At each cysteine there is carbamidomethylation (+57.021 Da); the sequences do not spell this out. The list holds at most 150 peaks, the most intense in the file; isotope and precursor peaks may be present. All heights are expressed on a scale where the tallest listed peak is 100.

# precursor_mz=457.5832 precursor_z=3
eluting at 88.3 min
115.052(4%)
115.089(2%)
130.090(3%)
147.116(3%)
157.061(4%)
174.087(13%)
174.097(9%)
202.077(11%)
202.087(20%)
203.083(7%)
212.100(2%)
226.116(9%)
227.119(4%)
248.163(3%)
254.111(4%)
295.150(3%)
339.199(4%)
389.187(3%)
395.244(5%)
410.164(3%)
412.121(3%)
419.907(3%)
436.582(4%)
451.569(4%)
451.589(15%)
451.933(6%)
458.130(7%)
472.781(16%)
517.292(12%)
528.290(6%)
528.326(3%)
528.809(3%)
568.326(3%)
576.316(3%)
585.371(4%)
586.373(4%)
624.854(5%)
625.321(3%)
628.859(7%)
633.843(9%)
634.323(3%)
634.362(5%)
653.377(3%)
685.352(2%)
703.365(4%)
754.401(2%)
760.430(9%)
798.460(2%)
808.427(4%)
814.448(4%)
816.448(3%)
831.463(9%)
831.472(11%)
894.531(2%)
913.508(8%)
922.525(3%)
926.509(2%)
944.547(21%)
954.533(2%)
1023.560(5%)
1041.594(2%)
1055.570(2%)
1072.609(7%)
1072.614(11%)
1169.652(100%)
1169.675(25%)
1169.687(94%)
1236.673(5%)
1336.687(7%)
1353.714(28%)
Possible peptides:
* NSPQLASRPTATK [very strong]
Calculated monoisotopic mass: 1369.7314 Da
Error: -2.6 ppm
Intensity explained: 37%
Bond coverage: 8 of 12
Fragment assignments: 174.087 = a(2) | 248.163 = y(2) | 339.199 = internal-PQL | 410.164 = b(4)-NH3 | 451.589 = precursor-H2O+++ | 472.781 = y(9)++ | 517.292 = y(5) | 528.290 = y(10)-NH3++ | 628.859 = y(12)++ | 760.430 = y(7) | 814.448 = y(8)-NH3 | 831.472 = y(8) | 944.547 = y(9) | 1055.570 = y(10)-NH3 | 1072.609 = y(10) | 1169.652 = y(11)

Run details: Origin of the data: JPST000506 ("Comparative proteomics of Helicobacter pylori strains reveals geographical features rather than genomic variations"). Bacterial cell lysates digested with trypsin, with phosphopeptide analysis; LC-MS/MS on Q Exactive and TripleTOF 5600 instruments. Recorded for this sample: organism: Helicobacter pylori. For digestion, trypsin was used.